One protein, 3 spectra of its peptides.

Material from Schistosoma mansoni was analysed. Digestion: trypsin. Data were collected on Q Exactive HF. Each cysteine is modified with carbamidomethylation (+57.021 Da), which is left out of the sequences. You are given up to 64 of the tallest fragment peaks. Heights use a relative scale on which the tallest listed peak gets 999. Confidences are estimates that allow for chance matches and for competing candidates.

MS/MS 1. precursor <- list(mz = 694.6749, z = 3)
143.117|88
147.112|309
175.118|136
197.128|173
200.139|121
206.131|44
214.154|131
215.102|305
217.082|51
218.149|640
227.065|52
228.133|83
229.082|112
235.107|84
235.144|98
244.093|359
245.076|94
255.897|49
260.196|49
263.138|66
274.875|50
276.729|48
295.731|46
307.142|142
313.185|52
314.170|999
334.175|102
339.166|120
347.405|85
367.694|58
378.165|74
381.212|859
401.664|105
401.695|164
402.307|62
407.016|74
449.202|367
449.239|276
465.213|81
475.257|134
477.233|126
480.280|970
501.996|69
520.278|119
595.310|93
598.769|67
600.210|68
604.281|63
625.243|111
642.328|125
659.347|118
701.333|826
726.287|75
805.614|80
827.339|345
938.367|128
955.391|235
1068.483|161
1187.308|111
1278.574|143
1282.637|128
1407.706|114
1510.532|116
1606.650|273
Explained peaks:
- y1, 147.11
- a2, 214.15
- y2, 307.14
- b3-NH3, 339.17
- y4, 465.21
- y10^2+, 598.77
- y5, 625.24
- b6-NH3, 642.33
- b6, 659.35
- y6, 726.29
- y7, 827.34
- y8-NH3, 938.37
- y8, 955.39
- y9, 1068.48
Likeliest peptide: QLNVGFVQQIQTTCSACK
How sure: confident
Runners-up: none

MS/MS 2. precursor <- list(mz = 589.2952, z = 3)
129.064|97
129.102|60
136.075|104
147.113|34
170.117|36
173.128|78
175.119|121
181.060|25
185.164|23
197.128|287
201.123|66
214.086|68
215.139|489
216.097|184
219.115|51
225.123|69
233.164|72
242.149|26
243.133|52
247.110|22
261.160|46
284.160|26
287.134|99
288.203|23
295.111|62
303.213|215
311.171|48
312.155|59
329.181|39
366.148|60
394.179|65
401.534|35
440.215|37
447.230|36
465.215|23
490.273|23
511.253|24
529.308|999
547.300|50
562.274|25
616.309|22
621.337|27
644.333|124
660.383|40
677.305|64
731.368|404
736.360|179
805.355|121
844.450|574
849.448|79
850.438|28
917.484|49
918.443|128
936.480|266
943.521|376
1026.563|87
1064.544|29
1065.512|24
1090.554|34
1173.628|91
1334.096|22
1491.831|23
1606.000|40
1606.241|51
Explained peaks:
- int(IS-CO), 173.13
- y1, 175.12
- int(IS), 201.12
- a2, 215.14
- int(SQ), 216.10
- int(M(+15.99)V-CO), 219.12
- b2-H2O, 225.12
- b2, 243.13
- int(M(+15.99)V), 247.11
- int(SQA), 287.13
- int(FM(+15.99)), 295.11
- y2, 303.21
- int(ISQ-H2O), 311.17
- b3-H2O, 312.16
- int(ISQ), 329.18
- int(AFM(+15.99)), 366.15
- int(FM(+15.99)V), 394.18
- b4-H2O, 440.22
- int(AFM(+15.99)V), 465.22
- b5-H2O, 511.25
- y4, 529.31
- y5, 644.33
- y6, 731.37
- b7-H2O, 805.36
- y7, 844.45
- y8, 943.52
- y9-CH4SO, 1026.56
- y9, 1090.55
- y10-CH4SO, 1173.63
Likeliest peptide: EISQAFM(+15.99)VLSDPEKR
How sure: confident
Runners-up: none

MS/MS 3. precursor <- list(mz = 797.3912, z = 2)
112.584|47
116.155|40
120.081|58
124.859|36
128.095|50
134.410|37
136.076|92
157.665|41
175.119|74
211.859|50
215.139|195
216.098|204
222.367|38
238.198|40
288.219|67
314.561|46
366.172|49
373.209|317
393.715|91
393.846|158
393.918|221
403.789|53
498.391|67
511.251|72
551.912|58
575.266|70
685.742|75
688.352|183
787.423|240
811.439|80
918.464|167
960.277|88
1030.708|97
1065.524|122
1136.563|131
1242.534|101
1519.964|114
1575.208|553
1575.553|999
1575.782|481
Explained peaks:
- imm. F, 120.08
- a2, 215.14
- y3, 373.21
- b5-H2O, 511.25
- y5, 575.27
- y6, 688.35
- y7, 787.42
- y8, 918.46
- y9, 1065.52
- y10, 1136.56
Likeliest peptide: EISQAFMVLSDPEK
How sure: confident
Runners-up: none

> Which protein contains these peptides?
Putative hsp40, subfamily A, members 1,2,4 (G4V805).

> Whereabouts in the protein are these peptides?
EISQAFMVLSDPEK (47-60), EISQAFMVLSDPEKR (47-61), QLNVGFVQQIQTTCSACK (164-181).

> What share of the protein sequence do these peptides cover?
They account for 33 of the protein's 401 residues (8%).